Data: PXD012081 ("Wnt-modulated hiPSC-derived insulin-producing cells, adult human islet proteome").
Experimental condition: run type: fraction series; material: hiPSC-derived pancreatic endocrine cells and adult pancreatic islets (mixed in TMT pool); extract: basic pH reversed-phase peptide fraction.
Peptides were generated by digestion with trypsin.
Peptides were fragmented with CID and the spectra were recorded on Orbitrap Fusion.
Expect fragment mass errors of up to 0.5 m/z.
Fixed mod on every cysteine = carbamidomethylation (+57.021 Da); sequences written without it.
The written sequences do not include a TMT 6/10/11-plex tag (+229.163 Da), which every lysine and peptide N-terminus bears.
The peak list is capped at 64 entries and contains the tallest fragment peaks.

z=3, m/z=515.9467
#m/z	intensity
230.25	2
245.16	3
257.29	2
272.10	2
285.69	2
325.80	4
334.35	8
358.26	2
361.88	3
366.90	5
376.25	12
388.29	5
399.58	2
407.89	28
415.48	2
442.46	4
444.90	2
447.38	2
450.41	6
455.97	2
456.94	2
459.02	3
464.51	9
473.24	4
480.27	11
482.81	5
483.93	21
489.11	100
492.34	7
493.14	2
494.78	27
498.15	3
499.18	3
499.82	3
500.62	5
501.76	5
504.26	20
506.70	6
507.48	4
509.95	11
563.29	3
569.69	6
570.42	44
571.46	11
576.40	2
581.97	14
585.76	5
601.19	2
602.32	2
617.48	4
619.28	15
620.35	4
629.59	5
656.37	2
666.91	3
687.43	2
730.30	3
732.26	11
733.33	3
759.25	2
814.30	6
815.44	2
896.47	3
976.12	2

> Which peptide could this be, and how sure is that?
IVQPM[Oxidation]IDQSNR
Chance of being right: 99%

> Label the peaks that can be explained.
272.10 y2-NH3, 334.35 b4++, 376.25 y3, 407.89 b5++, 442.46 b2, 464.51 b6++, 489.11 y8++, 504.26 y4, 509.95 prec-H2O+++, 570.42 b3, 571.46 b3 isotope, 619.28 y5, 732.26 y6, 733.33 y6 isotope

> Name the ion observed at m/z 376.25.
Peak at m/z 376.25, assigned y3: the last 3 residues (SNR), charge 1+.

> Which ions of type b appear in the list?
b2, b3, b4, b5 and b6.